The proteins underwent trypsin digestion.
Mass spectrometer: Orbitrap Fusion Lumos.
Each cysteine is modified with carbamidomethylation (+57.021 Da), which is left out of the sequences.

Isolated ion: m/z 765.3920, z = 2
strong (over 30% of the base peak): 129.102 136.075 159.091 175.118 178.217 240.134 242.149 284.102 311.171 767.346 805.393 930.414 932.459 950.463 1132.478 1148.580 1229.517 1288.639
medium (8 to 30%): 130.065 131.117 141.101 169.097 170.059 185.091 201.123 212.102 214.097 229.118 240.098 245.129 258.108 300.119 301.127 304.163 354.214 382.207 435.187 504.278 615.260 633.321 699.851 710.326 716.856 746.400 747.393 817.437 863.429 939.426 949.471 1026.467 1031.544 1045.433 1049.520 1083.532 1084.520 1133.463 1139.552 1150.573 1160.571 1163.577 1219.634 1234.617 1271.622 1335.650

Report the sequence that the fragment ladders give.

Neutral mass 1528.769 Da (precursor m/z 765.3920, 2+).

y series, read from the C-terminus, starting from water plus a proton (19.018):
y1 175.118: +156.100 = R
y ion 504.278: +329.160 = residues left unassigned
y ion 633.321: +129.043 = E
y ion 746.400: +113.079 = L/I
y ion 817.437: +71.037 = A
y ion 932.459: +115.022 = D
y ion 1031.544: +99.085 = V
y ion 1160.571: +129.027 = E
y ion 1288.639: +128.068 = Q
How far from the last y ion to MH+? 241.14 = possibly L/I + Q

These steps get as far as [gap 241.14]QEVDALE[gap 329.160]R, leaving the gaps open. Mass does not tell L from I, so L stands for either.

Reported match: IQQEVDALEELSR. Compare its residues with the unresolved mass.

241.14 Da is IQ, whose residues add up to 241.143.
329.160 Da is ELS, whose residues add up to 329.159.
Its calculated mass is 1528.773 Da, and the precursor gives 1528.769.

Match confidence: 99%
Fragment ions: y8+ (932.459) | b7-NH3+ (767.346) | y1+ (175.118) | y11+ (1288.639) | b2+ (242.149) | y7+ (817.437) | y9+ (1031.544) | y10+ (1160.571) | y5+ (633.321) | y11-NH3+ (1271.622) | y2-NH3+ (245.129) | y6+ (746.400) | y4+ (504.278) | y12-H2O++ (699.851)